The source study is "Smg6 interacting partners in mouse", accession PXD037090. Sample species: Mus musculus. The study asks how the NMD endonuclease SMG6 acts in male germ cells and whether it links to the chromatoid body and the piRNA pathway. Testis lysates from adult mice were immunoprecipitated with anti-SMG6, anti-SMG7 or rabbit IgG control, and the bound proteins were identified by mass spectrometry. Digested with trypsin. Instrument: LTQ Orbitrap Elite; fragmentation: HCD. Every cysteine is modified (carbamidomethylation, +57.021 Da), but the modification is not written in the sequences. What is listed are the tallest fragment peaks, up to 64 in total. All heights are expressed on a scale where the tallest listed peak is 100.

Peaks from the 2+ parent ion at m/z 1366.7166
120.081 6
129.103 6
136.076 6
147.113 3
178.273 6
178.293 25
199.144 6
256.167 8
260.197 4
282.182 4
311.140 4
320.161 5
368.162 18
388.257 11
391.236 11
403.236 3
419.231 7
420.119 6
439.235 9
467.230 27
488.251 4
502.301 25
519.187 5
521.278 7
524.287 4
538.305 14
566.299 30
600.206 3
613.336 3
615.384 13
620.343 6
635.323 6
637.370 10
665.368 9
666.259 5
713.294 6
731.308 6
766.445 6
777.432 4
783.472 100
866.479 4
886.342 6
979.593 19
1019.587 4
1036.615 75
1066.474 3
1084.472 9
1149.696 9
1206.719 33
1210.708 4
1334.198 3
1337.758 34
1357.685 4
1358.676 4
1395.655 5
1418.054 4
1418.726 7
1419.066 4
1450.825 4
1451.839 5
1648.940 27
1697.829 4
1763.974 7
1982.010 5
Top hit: VVGYFVSGCDPTIMGIGPVPAINGALK
How sure: 99%
Monoisotopic mass: 2731.4077 Da
Error: +4.0 ppm
Cleavages seen: 19 of 26
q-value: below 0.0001
Neutral mass: 2731.419 Da
Fragment assignments:
y1	147.11
y2	260.20
y4	388.26
y5	502.30
y6	615.38
y8	783.47
y10	979.59
y11	1036.62
y12	1149.70
y13	1206.72
y14	1337.76
y15	1450.83
y17	1648.94
y18	1763.97
b2	199.14
b3	256.17
b4	419.23
b5	566.30
b6	665.37
b10	1084.47
b13	1395.66
y1-H2O	129.10
y8-NH3	766.45
y11-NH3	1019.59
b10-H2O	1066.47
a4	391.24
a5	538.31
a6	637.37
parent-H2O(2+)	1357.69
int. PAI	282.18
int. YF	311.14
int. VGY	320.16
int. GYF	368.16
int. SGCD	420.12
int. VGYF	467.23
int. PTIMGI	613.34
immonium F	120.08
immonium Y	136.08
y15+i	1451.84